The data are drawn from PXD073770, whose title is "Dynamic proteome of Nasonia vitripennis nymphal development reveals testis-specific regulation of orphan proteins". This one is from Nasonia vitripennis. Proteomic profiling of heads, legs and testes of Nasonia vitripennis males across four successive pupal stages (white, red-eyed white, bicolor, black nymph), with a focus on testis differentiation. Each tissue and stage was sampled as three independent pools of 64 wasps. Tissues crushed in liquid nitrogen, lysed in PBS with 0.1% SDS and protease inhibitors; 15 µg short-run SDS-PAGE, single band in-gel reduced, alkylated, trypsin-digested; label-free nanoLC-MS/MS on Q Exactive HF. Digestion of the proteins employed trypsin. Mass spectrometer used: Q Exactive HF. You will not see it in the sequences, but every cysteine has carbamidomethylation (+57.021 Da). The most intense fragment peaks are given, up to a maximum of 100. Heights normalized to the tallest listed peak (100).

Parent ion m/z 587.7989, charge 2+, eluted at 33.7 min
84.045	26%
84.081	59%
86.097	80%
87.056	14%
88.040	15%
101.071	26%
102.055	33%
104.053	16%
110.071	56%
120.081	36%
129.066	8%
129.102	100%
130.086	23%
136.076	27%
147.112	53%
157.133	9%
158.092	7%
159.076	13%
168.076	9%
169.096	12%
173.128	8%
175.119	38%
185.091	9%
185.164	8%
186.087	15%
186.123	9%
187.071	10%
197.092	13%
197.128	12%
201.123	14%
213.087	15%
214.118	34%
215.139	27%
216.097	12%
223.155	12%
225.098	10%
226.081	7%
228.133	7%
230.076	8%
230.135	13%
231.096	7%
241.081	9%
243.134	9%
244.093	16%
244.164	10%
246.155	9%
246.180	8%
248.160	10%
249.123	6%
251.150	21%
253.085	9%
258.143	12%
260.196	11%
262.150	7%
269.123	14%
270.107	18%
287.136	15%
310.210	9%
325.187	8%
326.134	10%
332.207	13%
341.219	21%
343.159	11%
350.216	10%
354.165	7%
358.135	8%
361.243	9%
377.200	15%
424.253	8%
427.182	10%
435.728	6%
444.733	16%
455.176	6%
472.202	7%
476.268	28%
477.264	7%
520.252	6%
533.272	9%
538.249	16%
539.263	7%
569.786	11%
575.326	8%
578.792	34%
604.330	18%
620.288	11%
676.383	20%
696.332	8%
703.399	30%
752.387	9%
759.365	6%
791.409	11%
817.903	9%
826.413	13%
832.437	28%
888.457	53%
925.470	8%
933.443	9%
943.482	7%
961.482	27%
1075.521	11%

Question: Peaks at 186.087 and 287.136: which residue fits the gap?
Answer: Between the peaks lies a gap of 101.049, matching threonine (T), for which the residue mass is 101.048.

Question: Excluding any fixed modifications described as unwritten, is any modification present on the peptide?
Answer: Negative.

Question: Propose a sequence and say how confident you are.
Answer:
- QGTPDTVVMAR (99%)

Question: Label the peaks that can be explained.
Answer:
84.045  Imm-Q-NH3
88.040  Imm-D
101.071  a1
104.053  Imm-M
158.092  a2
168.076  b2-H2O
175.119  y1
186.087  b2
246.155  y2
269.123  b3-H2O
270.107  b3-NH3
287.136  b3
377.200  y3
435.728  y8-H2O++
444.733  y8++
476.268  y4
575.326  y5
578.792  p-H2O++
676.383  y6
791.409  y7
888.457  y8
Probably mixed in: VNEEVQDLTK, charge 2, m/z 587.80; its peaks: y1 147.112, b2 214.118, y2 248.160, b3 343.159, y3 361.243, b4 472.202, y5 604.330, y6 703.399, y7 832.437, y8 961.482, y9 1075.521